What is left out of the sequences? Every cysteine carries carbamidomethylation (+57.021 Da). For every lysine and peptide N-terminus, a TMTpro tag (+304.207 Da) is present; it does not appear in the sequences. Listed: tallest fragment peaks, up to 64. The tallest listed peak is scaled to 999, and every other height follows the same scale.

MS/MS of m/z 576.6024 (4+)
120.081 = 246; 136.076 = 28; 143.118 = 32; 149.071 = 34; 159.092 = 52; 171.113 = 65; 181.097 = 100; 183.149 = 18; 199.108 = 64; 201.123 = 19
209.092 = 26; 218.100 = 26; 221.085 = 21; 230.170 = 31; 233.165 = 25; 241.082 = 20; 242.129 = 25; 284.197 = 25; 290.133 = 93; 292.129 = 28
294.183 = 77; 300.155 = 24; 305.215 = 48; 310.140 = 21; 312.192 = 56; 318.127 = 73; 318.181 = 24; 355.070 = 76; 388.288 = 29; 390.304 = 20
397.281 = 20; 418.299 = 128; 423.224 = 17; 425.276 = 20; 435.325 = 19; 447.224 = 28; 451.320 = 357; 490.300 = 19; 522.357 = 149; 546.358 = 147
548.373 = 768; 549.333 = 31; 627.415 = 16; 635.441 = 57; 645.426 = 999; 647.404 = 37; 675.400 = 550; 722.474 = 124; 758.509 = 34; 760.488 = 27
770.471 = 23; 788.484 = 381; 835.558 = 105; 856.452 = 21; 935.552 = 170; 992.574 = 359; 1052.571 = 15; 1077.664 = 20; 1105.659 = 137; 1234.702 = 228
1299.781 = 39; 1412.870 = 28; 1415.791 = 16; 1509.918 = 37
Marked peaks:
  451.32 y1
  548.37 y2
  645.43 y3
  758.51 y4
  418.30 b1
  546.36 b2
  675.40 b3
  788.48 b4
  935.55 b5
  992.57 b6
  1105.66 b7
  1234.70 b8
  627.42 y3-18
  770.47 b4-18
  390.30 a1
  647.40 a3
  760.49 a4
  1077.66 a7
  143.12 GL-28 internal
  171.11 GL internal
  181.10 PT-18 internal
  199.11 PT internal
  294.18 PTI-18 internal
  300.16 GLE internal
  312.19 PTI internal
  318.18 LFG internal
  425.28 PTII internal
  447.22 ELFG internal
  120.08 F immonium
  305.22 tag ion
Candidate: LQELFGLEPTIIPPK
Estimated confidence: very high, 99%
Formula: C97[13C]14H181N19[15N]4O28
Theoretical neutral mass: 2302.3798 Da
Error: +0.3 ppm
Share of listed intensity explained: 79%
Backbone bonds with an ion: 12 of 14
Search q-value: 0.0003

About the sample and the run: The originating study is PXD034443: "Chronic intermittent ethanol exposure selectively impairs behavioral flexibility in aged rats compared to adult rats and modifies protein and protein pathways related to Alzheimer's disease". The sample was prepared from Rattus norvegicus. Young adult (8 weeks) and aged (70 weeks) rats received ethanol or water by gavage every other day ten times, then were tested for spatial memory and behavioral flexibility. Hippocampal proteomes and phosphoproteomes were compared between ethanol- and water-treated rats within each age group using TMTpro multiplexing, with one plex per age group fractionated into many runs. The sample: material: hippocampus; time: young adult (8 weeks old at start); tmt mix: ethanol gavage and water gavage rats; fraction: 16. Protease used: trypsin. The instrument was Q Exactive HF.